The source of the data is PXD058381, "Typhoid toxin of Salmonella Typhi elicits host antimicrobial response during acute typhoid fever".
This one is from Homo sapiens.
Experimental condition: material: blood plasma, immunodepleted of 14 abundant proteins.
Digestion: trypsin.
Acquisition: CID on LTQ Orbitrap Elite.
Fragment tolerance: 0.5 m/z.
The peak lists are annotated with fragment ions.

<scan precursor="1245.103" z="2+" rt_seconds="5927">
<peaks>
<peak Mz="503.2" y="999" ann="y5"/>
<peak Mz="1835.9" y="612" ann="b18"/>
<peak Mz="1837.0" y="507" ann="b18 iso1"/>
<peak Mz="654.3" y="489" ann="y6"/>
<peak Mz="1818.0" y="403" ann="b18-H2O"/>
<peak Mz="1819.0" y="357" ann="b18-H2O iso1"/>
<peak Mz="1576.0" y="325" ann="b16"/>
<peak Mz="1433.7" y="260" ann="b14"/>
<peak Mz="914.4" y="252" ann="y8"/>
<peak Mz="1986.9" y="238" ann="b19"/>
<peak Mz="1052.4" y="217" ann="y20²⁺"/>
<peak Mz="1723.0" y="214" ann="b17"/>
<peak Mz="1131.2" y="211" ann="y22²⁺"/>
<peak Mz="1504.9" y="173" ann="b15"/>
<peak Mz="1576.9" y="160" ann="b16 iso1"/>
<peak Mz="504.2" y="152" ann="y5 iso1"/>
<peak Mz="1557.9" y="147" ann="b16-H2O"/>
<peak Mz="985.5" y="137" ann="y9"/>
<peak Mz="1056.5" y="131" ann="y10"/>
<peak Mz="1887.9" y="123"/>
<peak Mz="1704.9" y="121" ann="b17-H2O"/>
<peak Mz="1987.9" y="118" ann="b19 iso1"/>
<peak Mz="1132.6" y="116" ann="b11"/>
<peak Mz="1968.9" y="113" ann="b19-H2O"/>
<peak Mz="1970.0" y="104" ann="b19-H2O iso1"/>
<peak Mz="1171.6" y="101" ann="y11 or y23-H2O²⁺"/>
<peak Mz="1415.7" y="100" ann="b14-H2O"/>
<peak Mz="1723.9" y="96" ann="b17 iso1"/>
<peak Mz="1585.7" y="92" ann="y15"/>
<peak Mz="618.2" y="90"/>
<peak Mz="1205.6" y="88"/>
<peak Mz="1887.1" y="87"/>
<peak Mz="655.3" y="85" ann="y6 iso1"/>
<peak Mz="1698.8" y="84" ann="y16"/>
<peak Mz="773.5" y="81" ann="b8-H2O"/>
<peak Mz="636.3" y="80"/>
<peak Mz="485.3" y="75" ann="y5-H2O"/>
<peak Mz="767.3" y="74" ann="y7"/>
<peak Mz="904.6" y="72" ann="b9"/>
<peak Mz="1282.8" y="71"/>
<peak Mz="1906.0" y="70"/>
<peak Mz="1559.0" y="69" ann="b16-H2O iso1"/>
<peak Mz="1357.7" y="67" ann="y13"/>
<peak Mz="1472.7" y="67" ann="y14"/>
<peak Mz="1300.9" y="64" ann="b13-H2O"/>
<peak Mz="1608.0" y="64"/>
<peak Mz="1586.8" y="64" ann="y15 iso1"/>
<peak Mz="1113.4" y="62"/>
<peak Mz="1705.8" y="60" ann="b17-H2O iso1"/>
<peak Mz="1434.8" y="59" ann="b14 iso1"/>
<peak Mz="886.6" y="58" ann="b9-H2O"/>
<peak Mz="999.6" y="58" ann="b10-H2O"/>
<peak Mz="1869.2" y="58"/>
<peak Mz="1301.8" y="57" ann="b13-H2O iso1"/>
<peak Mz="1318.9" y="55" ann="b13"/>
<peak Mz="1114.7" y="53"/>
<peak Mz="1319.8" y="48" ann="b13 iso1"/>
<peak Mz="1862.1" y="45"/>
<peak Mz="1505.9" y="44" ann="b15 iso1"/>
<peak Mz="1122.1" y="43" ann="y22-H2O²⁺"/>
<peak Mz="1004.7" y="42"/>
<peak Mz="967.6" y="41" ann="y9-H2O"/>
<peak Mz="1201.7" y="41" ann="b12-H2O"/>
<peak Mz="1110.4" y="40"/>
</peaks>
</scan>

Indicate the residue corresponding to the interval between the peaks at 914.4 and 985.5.
The gap is 71.1, which matches alanine (A), residue mass 71.0.

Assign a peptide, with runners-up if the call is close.
EVGTPHGIILDSVDAAFIC[Trioxidation]PGSSR (strong, 90%)

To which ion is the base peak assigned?
The peak at m/z 503.2 is y5: the last 5 residues (PGSSR), charge 1+.

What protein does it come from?
Hemopexin (HPX, P02790), residues 348 to 371.